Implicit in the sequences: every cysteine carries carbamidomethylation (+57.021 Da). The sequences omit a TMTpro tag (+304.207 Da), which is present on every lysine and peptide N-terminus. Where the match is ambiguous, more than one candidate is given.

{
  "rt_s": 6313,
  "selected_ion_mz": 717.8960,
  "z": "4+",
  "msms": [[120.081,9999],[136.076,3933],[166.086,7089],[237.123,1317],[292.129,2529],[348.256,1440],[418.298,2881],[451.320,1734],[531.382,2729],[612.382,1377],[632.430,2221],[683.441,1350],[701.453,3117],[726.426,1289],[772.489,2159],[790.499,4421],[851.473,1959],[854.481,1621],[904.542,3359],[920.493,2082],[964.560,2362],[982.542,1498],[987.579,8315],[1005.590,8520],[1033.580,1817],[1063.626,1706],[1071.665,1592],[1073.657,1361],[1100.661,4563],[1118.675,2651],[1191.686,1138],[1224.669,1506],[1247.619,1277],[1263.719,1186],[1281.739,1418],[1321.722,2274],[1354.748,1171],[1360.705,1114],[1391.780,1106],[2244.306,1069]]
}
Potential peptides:
- ILTSANTLYQVIANRPALLDCAF (high, 99%)
Formula: C123[13C]7H211N31[15N]2O37S; Theoretical neutral mass: 2867.5540 Da; Explained intensity: 72%; Backbone bonds with an ion: 13 of 22; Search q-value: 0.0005; Observed mass: 2867.555 Da; Specificity: one end was not made by the enzyme
Marked peaks:
* 120.081 = immonium F
* 136.076 = immonium Y
* 166.086 = y1
* 237.123 = y2
* 292.129 = int. YQ
* 418.298 = b1
* 531.382 = b2
* 632.430 = b3
* 701.453 = b4-H2O
* 772.489 = b5-H2O
* 790.499 = b5
* 904.542 = b6
* 987.579 = b7-H2O
* 1005.590 = b7
* 1100.661 = b8-H2O
* 1118.675 = b8
* 1247.619 = y11
* 1263.719 = b9-H2O
* 1281.739 = b9
* 1360.705 = y12
* 1391.780 = b10-H2O
* 2244.306 = b18

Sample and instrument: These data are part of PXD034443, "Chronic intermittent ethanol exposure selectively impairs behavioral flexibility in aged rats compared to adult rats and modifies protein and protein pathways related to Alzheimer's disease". Sample origin: Rattus norvegicus. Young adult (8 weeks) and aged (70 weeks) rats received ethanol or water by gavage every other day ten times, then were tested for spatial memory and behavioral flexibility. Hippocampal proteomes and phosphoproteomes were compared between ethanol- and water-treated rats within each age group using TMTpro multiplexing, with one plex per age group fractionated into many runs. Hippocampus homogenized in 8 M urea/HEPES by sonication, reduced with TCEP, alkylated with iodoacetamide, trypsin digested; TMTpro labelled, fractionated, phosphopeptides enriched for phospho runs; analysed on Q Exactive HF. Recorded for this sample: material: hippocampus; time: aged (70 weeks old at start); tmt mix: ethanol gavage and water gavage rats; fraction: 1. Proteolysis was carried out with trypsin. Instrument: Q Exactive HF.